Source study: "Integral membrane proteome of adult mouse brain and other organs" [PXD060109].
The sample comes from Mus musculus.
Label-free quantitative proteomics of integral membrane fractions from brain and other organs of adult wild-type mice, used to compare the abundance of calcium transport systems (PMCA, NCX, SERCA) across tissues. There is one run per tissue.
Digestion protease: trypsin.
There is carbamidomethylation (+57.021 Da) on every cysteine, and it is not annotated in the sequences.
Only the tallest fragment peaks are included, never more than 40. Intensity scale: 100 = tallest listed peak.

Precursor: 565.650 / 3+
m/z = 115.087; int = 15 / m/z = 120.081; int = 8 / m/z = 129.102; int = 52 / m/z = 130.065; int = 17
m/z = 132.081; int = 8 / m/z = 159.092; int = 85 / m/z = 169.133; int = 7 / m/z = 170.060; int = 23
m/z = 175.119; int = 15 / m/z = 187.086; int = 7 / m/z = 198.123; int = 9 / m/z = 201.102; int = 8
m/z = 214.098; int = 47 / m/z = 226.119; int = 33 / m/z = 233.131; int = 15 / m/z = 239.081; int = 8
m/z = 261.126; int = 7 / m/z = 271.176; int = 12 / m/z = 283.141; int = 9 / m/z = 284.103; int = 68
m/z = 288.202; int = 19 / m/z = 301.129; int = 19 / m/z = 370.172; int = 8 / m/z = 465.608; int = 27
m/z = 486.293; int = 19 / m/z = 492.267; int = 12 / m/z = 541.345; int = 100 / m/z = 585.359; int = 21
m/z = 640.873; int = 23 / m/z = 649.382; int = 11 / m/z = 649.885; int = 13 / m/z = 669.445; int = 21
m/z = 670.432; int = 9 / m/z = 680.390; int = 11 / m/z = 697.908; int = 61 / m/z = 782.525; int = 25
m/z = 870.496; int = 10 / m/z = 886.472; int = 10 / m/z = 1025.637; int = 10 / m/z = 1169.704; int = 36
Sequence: WNPQGSGSVLKPGVLR (99%)
Formula: C76H123N23O21; Calculated monoisotopic mass: 1693.9264 Da; Matched intensity: 66%; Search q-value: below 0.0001; Species: Mus musculus; Measured neutral mass: 1693.928 Da; Residues whose order the peaks leave open: W1-N2, G5-S6, G7-V9, P12-V14
Explained peaks: 175.119 y1 +R, 288.202 y2 +L, 541.345 y5 +PGV, 271.176 y5(2+), 669.445 y6 +K, 782.525 y7 +L, 1025.637 y10 +GSV, 1169.704 y12 +GS, 649.382 y13(2+) +Q, 697.908 y14(2+) +P, 465.608 y14(3+), 301.129 b2 +WN, 640.873 y13-17(2+), 284.103 b2-17, 198.123 int(PQ-28), 226.119 int(PQ), 283.141 int(PQG), 370.172 int(PQGS), 159.092 imm. W, 649.885 y13(2+) 13C